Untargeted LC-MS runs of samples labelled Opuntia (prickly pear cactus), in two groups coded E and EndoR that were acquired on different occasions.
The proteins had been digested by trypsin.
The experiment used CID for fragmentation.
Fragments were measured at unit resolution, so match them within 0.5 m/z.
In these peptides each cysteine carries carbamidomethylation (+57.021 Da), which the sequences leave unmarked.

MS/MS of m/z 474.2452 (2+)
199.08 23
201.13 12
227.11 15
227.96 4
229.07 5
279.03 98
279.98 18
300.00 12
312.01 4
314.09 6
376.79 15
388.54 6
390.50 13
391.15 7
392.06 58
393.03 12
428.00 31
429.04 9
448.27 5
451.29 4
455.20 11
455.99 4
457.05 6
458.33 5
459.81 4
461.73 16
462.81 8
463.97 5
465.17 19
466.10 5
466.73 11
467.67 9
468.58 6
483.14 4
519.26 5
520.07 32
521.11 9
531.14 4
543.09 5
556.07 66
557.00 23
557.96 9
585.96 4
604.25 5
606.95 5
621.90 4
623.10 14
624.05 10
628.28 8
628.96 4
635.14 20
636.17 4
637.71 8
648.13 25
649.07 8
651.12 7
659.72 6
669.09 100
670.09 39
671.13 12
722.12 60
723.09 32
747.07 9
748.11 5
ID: AEVGAGALPY (confidence 98%)
Modified residues: none
Formula: C43H66N10O14
Theoretical neutral mass: 946.4760 Da
Error: -0.2 ppm
Termini: one end was not made by the enzyme
Order taken from the database: A1-V3, G4-A5, G6-A7, P9-Y10
Peaks accounted for: y(2) 279.03, b(3) 300.00, y(3) 392.06, y(3) 13C 393.03, b(5) 428.00, b(5) 13C 429.04, a(6) 457.05, prec-H2O++ 465.17, y(5) 520.07, y(5) 13C 521.11, b(7) 556.07, b(7) 13C 557.00, y(7) 648.13, y(7) 13C 649.07, b(8)-H2O 651.12, b(8) 669.09, b(8) 13C 670.09